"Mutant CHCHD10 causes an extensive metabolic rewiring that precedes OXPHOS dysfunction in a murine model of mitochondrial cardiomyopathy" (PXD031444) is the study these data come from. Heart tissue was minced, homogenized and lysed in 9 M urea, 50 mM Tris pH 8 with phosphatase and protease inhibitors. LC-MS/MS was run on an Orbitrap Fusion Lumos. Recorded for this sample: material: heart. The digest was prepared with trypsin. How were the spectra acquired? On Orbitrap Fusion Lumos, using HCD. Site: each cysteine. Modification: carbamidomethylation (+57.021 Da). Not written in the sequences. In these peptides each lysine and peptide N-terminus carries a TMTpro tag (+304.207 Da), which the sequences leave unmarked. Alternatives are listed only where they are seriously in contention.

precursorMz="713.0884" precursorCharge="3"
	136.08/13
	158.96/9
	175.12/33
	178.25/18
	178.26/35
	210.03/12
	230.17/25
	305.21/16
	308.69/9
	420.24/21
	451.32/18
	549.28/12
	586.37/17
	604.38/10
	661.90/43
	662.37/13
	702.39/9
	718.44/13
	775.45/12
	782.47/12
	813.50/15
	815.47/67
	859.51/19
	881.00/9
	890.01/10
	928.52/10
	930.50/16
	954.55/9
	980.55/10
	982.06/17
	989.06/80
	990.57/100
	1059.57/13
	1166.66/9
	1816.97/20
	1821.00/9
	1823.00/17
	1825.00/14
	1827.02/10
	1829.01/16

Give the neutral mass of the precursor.
A neutral mass of 2136.243 Da follows from (m/z − 1.00728) × 3.

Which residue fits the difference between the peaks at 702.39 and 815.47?
Observed difference: 113.08. Matching residue: leucine or isoleucine (L/I). Residue mass: 113.08.

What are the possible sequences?
1) DELLKDLQQSIAR - near certain

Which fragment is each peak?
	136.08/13 ?
	158.96/9 ?
	175.12/33 y(1)
	178.25/18 ?
	178.26/35 ?
	210.03/12 ?
	230.17/25 ?
	305.21/16 whole tag
	308.69/9 ?
	420.24/21 b(1)
	451.32/18 ?
	549.28/12 b(2)
	586.37/17 ?
	604.38/10 b(5)^2
	661.90/43 b(6)^2
	662.37/13 b(3)
	702.39/9 y(6)
	718.44/13 b(7)^2
	775.45/12 b(4)
	782.47/12 b(8)^2
	813.50/15 ?
	815.47/67 y(7)
	859.51/19 y(12)^2
	881.00/9 b(10)-18^2
	890.01/10 b(10)^2
	928.52/10 ?
	930.50/16 y(8)
	954.55/9 ?
	980.55/10 ?
	982.06/17 ?
	989.06/80 ?
	990.57/100 ?
	1059.57/13 ?
	1166.66/9 ?
	1816.97/20 ?
	1821.00/9 ?
	1823.00/17 ?
	1825.00/14 ?
	1827.02/10 ?
	1829.01/16 ?

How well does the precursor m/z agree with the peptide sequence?
Referenced to the computed m/z of 713.0873, the error is +1.6 ppm.

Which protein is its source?
Programmed cell death 6-interacting protein (Pdcd6ip, Q9WU78), residues 703 to 715.